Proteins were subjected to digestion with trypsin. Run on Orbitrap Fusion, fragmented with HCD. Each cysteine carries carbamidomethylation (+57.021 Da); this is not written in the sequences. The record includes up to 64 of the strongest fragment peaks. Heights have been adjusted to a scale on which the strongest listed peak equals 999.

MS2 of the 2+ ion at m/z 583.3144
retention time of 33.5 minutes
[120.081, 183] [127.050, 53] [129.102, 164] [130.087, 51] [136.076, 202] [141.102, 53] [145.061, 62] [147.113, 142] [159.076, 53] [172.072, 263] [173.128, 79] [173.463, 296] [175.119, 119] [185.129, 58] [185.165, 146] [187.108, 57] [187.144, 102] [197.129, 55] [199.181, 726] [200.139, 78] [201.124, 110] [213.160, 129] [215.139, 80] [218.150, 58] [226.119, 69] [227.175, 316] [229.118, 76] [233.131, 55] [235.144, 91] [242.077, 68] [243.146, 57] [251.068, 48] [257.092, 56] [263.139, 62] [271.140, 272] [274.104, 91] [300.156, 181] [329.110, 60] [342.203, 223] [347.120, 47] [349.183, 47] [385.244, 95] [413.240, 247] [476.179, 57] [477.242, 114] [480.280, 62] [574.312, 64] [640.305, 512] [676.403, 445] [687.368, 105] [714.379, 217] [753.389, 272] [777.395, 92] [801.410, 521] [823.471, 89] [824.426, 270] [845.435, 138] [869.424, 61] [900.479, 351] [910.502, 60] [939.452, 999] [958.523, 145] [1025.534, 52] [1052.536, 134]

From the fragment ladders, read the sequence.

The precursor ion at m/z 583.3144 carries charge 2+, so its neutral mass is 1164.614 Da.

From the C-terminus, the y series, with water plus one proton (19.018) as its origin:
y1 175.119: +156.101 = R
y3 349.183: +174.064 = maybe S + S
y4 477.242: +128.059 = Q
y5 640.305: +163.063 = Y
y6 753.389: +113.084 = L/I
y7 824.426: +71.037 = A
y8 939.452: +115.026 = D
y9 1052.536: +113.084 = L/I
Difference between MH+ and the last y ion: 113.09 = L/I

From the N-terminus, the b series, with one proton (1.007) as its origin:
b2 227.175: +226.168 = maybe L/I + L/I
b3 342.203: +115.028 = D
b4 413.240: +71.037 = A

Result: LLDALYQ<gap 174.064>R, incomplete where a mass is shown. L is written for L/I.

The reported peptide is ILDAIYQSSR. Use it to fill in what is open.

174.064 Da is SS, whose residues add up to 174.064.
Whole peptide: calculated 1164.614 Da, measured 1164.614.

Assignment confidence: very high, 99%
Identified fragments: [(136.076, "imm. Y"), (175.119, "y1"), (185.129, "internal AI"), (199.181, "a2"), (201.124, "internal LD-CO"), (227.175, "b2"), (229.118, "internal LD"), (300.156, "internal LDA"), (342.203, "b3"), (349.183, "y3"), (385.244, "a4"), (413.240, "b4"), (477.242, "y4"), (574.312, "prec-H2O 2+"), (640.305, "y5"), (753.389, "y6"), (824.426, "y7"), (939.452, "y8"), (1052.536, "y9")]